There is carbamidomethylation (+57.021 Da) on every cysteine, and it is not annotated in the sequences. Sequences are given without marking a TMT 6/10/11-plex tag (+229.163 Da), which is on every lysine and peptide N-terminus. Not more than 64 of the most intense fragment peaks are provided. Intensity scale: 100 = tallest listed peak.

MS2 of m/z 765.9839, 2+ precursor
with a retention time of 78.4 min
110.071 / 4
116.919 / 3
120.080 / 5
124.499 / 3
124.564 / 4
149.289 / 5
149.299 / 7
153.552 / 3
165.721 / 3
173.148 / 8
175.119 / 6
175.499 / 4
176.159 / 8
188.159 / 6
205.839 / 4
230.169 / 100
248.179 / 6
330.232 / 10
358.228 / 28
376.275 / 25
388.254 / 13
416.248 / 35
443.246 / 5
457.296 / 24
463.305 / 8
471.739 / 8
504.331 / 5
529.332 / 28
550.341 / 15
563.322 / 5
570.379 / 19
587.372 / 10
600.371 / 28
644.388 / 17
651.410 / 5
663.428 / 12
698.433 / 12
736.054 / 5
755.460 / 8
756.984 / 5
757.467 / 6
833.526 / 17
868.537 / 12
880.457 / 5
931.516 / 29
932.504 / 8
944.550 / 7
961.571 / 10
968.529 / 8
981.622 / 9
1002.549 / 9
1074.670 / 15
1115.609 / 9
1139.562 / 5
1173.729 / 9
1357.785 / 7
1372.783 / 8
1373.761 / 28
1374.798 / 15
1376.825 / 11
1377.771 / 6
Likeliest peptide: QVLQGLLSSK (confident)
Chemical formula: C63[13C]8H125N15[15N]2O19; Calculated mass: 1529.9547 Da; Share of listed intensity explained: 53%; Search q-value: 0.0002
Peaks accounted for: 230.17 is tag ion, 330.23 is a1, 358.23 is b1, 376.28 is y1, 457.30 is b2, 463.31 is y2, 529.33 is y8-NH3++, 550.34 is y3, 570.38 is b3, 587.37 is y9++, 663.43 is y4, 698.43 is b4, 755.46 is b5, 756.98 is prec-H2O++, 757.47 is prec-NH3++, 833.53 is y6, 868.54 is b6, 944.55 is y7-NH3, 961.57 is y7, 981.62 is b7, 1074.67 is y8, 1173.73 is y9

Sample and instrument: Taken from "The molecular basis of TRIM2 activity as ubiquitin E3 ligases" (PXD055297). Organisms in this study: Homo sapiens and Mus musculus. Sample details: method: TMT isobaric labelling, high pH reversed-phase fractionation, nanoLC-MS/MS DDA; fraction: fraction 7. Protease used: trypsin. Peptide fragmentation: HCD.